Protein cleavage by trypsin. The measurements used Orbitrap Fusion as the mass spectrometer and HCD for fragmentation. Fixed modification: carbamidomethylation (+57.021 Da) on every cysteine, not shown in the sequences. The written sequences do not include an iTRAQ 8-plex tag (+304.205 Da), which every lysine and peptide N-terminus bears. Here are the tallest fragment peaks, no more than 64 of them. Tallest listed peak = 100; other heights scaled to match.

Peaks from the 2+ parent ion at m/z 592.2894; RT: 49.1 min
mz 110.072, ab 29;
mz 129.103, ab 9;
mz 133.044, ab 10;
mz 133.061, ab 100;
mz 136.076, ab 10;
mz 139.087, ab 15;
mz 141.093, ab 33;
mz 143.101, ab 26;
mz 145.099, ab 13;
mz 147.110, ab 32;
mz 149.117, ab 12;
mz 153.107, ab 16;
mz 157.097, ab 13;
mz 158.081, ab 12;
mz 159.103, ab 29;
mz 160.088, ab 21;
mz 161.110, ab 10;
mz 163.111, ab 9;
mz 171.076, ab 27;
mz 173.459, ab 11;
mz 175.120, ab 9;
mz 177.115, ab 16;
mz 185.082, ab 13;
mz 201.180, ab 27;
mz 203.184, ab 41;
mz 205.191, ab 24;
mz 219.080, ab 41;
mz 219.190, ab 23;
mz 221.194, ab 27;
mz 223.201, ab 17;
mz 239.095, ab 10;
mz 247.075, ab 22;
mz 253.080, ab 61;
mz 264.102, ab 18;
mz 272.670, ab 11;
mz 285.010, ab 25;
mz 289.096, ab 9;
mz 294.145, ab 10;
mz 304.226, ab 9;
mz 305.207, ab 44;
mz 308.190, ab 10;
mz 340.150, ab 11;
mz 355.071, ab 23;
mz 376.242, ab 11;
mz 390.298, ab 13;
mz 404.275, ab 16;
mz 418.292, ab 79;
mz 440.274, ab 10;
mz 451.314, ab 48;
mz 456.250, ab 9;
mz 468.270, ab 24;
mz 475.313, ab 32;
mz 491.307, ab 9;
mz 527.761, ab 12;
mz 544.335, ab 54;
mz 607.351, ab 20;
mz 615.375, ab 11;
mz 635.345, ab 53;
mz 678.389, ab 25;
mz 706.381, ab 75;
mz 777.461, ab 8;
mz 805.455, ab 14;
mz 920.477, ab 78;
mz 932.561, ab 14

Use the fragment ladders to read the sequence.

Precursor at m/z 592.2894 and 2+, hence neutral mass 1182.564 Da.

Here is the b series, read from the N-terminus and starting from a proton (1.007):
b1 418.292: +417.285 = L/I with the terminal +304.21
b2 475.313: +57.021 = G
b3 635.345: +160.032 = C(+57.02)
b4 706.381: +71.036 = A
b5 805.455: +99.074 = V
b6 920.477: +115.022 = D
MH+ - H2O - last b ion: 245.08 = maybe M + N; order not shown

What the steps support is LGCAVD<gap 245.08>; they leave the rest open. I and L are not distinguished.

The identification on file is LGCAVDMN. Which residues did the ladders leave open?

Gap 245.08 -> MN (245.083)
Peptide mass: 1182.568 Da (calculated).

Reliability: very high
Annotated peaks:
mz,ion
133.061,y1
247.075,y2-NH3
264.102,y2
289.096,internal GCA
390.298,a1
418.292,b1
475.313,b2
607.351,a3
635.345,b3
678.389,a4
706.381,b4
805.455,b5
920.477,b6